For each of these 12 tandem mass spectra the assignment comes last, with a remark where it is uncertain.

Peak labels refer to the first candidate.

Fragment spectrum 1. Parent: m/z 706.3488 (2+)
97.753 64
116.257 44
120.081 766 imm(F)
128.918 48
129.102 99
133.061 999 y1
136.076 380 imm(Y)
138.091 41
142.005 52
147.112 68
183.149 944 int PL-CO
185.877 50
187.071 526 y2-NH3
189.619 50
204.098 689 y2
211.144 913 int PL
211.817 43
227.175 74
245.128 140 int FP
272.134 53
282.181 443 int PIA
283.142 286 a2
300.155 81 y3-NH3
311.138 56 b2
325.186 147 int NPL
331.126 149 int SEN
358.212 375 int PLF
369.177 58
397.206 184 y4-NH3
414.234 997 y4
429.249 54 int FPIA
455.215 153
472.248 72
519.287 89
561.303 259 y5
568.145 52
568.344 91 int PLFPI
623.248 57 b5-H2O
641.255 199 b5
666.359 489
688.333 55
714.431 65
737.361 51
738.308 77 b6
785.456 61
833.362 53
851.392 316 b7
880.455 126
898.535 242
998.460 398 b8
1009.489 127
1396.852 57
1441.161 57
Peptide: FYSENPLFPIAN (confidence 0.99)
PTMs: none; Error: +0.8 ppm; Matched intensity: 79%; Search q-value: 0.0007; Cleavage: one end was not made by the enzyme

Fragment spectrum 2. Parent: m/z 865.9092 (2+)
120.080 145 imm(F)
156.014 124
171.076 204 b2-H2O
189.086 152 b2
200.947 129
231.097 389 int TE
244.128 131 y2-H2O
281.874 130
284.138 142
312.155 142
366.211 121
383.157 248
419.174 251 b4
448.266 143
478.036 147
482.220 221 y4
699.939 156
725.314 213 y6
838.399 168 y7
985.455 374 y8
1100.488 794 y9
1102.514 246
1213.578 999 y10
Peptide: TSTEVLDFLNEYGS[+27.9949]K (confidence 0.85); alternatively something else (confidence 0.15)
PTMs: formylation on S14; Error: -0.5 ppm; Matched intensity: 70%; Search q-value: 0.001; Species: Flavobacterium johnsoniae

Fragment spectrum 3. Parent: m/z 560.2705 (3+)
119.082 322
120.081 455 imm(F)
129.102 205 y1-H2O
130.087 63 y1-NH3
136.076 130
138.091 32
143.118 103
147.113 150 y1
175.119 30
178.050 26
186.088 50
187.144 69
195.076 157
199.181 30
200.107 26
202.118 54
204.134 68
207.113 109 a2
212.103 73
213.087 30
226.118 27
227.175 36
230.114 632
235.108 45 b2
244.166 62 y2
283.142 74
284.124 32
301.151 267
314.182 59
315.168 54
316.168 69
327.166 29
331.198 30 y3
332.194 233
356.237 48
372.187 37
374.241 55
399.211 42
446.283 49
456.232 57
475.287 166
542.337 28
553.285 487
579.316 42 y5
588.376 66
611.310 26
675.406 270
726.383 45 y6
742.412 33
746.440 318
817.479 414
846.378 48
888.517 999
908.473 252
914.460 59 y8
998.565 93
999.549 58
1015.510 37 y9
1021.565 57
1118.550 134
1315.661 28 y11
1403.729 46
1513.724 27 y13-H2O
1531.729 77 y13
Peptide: FSED[+57.0215]KTSTFTFSPK (confidence 0.40); alternatively FSEDK[+57.0215]TSTFTFSPK (confidence 0.15); alternatively FSE[+57.0215]DKTSTFTFSPK (confidence 0.15); alternatively something else (confidence 0.30)

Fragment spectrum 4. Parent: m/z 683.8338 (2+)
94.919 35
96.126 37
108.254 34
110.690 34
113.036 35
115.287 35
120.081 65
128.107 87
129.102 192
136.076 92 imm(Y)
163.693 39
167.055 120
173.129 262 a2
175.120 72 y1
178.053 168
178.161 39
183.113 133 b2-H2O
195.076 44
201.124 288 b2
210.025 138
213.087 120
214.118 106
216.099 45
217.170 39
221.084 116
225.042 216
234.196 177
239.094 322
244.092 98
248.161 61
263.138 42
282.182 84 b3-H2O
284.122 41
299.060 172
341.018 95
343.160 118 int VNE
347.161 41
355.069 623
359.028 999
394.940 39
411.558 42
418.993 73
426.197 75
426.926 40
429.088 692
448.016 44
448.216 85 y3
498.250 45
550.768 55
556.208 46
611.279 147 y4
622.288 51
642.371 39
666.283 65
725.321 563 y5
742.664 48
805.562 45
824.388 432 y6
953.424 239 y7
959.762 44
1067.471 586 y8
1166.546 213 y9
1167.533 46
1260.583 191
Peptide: VTVNEVNYTD[+57.0215]R (confidence 0.75); alternatively something else (confidence 0.25)

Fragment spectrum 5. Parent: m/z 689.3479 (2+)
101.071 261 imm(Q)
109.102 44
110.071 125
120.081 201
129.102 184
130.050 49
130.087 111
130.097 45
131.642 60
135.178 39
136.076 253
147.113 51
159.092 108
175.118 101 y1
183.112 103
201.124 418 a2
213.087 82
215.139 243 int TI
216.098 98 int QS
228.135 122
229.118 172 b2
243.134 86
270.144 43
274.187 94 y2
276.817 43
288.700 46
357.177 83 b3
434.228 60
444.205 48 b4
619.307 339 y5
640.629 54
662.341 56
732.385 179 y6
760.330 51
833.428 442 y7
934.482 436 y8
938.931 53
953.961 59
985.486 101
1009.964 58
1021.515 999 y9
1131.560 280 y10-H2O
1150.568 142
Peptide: N[+0.9840]LQSTTITDEVR (confidence 0.85); alternatively NLQ[+0.9840]STTITDEVR (confidence 0.15)
PTMs: deamidation on N1; Error: +2.1 ppm; Matched intensity: 63%; Species: Flavobacterium johnsoniae

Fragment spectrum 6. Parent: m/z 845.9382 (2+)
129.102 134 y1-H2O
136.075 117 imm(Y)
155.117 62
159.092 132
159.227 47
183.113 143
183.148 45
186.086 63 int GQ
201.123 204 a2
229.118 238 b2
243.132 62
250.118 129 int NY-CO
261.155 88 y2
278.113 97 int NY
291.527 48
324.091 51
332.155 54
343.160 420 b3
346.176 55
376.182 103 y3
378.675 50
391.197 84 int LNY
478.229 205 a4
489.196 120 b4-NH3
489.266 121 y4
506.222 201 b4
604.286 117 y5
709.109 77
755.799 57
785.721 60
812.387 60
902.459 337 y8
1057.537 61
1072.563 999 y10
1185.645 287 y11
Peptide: N[+0.9840]LNYIGLGQLDLDNK (confidence 0.95)
PTMs: deamidation on N1; Error: +2.6 ppm; Matched intensity: 79%; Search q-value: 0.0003

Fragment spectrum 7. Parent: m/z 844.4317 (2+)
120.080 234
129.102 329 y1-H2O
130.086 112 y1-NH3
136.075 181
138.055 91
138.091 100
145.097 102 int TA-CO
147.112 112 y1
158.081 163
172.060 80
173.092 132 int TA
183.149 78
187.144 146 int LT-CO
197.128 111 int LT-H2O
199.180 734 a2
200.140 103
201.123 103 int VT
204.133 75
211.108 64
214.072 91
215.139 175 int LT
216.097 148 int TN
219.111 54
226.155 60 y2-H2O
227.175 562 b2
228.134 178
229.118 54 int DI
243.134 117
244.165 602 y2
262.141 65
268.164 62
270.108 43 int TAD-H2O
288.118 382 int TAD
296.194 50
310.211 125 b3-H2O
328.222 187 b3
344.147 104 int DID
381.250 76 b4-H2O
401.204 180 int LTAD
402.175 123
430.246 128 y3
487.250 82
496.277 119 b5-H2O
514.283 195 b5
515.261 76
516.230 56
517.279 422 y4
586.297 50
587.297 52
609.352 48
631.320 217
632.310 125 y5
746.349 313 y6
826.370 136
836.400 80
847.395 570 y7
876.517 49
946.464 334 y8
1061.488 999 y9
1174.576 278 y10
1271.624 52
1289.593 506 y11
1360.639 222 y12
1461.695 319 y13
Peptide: LLTADIDVTNN[+0.9840]SWPK (confidence 0.50); alternatively LLTADIDVTN[+0.9840]NSWPK (confidence 0.50)

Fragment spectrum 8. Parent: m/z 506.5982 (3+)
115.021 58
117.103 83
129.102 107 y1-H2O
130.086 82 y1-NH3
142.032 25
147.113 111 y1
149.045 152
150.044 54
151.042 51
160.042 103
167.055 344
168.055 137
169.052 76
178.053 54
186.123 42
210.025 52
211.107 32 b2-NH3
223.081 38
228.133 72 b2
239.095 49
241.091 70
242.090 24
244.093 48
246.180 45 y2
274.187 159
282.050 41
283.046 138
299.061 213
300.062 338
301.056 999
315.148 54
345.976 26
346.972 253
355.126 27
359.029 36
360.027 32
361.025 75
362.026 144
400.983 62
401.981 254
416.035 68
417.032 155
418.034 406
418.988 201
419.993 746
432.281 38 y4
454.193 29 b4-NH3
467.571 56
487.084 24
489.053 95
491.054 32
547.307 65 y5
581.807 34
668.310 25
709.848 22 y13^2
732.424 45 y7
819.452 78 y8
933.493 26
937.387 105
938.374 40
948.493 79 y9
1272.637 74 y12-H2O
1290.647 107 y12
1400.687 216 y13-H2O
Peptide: VQENVESGKN[+0.9840]SVVK (confidence 0.90)
PTMs: deamidation on N10; Error: -0.3 ppm; Matched intensity: 16%; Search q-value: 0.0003; Species: Flavobacterium johnsoniae

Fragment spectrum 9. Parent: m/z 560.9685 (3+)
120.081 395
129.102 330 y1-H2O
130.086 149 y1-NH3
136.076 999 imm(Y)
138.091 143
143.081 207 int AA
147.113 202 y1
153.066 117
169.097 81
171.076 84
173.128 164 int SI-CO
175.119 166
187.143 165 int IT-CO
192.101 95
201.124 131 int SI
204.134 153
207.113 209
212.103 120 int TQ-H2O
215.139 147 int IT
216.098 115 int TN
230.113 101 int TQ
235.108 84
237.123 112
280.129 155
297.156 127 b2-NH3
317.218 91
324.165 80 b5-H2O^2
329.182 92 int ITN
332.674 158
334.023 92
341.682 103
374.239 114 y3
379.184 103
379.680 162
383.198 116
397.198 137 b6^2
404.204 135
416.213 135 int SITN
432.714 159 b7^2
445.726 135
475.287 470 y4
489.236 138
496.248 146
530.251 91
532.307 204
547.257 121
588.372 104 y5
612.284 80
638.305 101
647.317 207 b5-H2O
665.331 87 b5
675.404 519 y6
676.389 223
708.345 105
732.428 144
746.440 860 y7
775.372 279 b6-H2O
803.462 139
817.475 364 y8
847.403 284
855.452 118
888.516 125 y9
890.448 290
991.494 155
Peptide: [+57.0215]-QKYSTQAAASITNIK (confidence 0.40); alternatively QK[+57.0215]YSTQAAASITNIK (confidence 0.30); alternatively something else (confidence 0.30)

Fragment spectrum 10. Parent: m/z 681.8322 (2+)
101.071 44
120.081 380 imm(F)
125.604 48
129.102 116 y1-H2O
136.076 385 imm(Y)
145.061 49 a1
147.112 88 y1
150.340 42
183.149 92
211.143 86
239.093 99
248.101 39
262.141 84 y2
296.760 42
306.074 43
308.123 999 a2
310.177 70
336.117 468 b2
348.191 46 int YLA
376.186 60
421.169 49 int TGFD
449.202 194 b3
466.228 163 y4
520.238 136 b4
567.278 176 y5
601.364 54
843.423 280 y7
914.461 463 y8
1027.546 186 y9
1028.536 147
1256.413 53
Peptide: D[+57.0215]YLAYITGFDK (confidence 0.45); alternatively [+57.0215]-DYLAYITGFDK (confidence 0.30); alternatively something else (confidence 0.25)

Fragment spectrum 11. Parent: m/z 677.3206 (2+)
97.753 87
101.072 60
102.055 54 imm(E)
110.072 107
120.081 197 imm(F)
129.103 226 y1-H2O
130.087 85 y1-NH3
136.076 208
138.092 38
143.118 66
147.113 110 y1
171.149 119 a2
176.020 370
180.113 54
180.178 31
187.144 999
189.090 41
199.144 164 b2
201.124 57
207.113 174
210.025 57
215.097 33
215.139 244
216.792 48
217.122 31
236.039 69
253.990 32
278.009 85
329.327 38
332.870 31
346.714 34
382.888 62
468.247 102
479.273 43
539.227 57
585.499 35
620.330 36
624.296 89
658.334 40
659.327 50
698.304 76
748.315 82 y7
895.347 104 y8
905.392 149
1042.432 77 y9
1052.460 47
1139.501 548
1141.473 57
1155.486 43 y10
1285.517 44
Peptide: VVLFM[+15.9949]NEEN[+0.9840]GGK (confidence 0.60); alternatively VVLFM[+15.9949]N[+0.9840]EENGGK (confidence 0.20); alternatively something else (confidence 0.20)

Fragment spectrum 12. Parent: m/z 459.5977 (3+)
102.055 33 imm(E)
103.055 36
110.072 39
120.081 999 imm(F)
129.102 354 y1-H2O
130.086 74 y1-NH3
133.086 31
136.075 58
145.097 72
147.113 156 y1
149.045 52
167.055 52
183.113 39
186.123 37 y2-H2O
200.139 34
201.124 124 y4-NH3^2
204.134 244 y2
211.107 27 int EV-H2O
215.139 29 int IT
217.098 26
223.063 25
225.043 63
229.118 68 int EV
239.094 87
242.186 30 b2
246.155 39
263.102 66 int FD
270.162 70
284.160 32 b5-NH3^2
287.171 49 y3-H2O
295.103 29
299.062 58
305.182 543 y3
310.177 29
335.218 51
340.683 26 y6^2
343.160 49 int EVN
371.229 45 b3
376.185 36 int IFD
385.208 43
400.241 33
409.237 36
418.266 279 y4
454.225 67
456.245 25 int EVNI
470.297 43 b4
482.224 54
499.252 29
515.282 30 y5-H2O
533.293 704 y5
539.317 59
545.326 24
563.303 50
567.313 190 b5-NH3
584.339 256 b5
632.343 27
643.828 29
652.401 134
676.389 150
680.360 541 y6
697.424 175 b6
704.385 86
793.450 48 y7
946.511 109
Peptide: IKEVNIFDITGK (confidence 0.99)
PTMs: none; Error: +0.1 ppm; Matched intensity: 74%; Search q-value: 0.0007; Species: Flavobacterium johnsoniae; Cleavage: one end was not made by the enzyme

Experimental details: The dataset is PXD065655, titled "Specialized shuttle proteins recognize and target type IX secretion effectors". The material is from Flavobacterium johnsoniae. The study asks which PorP/SprF-like shuttle proteins recognize Type B C-terminal domains (CTDs) of type IX secretion substrates in Flavobacterium johnsoniae. Strains producing sfGFP fused to various CTDs, or periplasmic sfGFP as a control, were cross-linked and anti-GFP pull-downs were analysed by label-free quantitative proteomics, with three biological replicates each injected three times. Cells cross-linked with DSSO, lysed in DDM, anti-GFP agarose pull-down, short SDS-PAGE stacking, in-gel trypsin digest; nanoLC C18 50 cm, Q Exactive Plus, data-dependent top-10 HCD, label-free quantification. Proteins were cut into peptides with trypsin. The spectra were recorded on Q Exactive Plus. The peak lists were processed by MaxQuant, which moves fragments of known charge to their 1+ m/z.